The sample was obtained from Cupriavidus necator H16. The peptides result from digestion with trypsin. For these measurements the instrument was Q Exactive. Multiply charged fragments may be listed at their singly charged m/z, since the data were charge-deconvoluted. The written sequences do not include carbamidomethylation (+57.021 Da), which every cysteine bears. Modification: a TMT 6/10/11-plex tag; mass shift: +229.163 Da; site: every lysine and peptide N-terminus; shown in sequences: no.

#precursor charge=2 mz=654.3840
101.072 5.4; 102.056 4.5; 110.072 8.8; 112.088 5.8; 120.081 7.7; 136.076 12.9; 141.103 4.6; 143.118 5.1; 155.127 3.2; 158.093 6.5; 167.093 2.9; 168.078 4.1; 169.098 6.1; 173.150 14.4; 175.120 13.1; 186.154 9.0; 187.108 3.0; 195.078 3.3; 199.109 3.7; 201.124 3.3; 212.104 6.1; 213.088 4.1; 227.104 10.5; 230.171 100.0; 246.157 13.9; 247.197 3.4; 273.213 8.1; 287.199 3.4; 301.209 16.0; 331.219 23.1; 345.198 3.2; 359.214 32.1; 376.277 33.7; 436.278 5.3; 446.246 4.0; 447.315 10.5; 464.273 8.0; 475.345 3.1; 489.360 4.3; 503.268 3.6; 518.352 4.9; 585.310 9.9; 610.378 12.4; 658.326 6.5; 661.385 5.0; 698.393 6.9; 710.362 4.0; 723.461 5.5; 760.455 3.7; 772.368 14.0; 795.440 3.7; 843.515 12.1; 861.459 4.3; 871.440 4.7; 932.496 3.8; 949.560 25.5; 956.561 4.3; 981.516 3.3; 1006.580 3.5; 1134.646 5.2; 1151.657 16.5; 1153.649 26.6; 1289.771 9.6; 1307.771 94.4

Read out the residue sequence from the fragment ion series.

The precursor appears at m/z 654.3840 with charge 2+; its neutral mass is 1306.753 Da.

y series, read from the C-terminus, starting from water plus a proton (19.018):
y1 376.277: +357.259 = K(+229.16)
y2 447.315: +71.038 = A
y3 610.378: +163.063 = Y
y4 723.461: +113.083 = L/I
y6 949.560: +226.099 = a gap (could be E + P, in either order)
Final y -> MH+: 358.20 = E with the terminal +229.16

The b series is read from the N-terminus and starts from a proton (1.007):
b1 359.214: +358.207 = E with the terminal +229.16
b3 585.310: +226.096 = a gap (could be E + P, in either order)
b4 698.393: +113.083 = L/I
b5 861.459: +163.066 = Y
b6 932.496: +71.037 = A
The last b ion falls 357.25 short of MH+ minus water, which corresponds to K(+229.16)

Partial sequence: E[226.096 Da]LYAK. Mass does not tell L from I, so L stands for either.

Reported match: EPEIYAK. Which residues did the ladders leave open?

226.096 Da is PE, whose residues add up to 226.095.
Total: 1306.754 Da calculated, 1306.753 Da from the precursor.

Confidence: 95%
Peaks accounted for:
102.056	immonium E
136.076	immonium Y
230.171	whole tag
331.219	a_1
359.214	b_1
376.277	y_1
447.315	y_2
585.310	b_3
610.378	y_3
698.393	b_4
723.461	y_4
861.459	b_5
932.496	b_6
949.560	y_6
1307.771	prec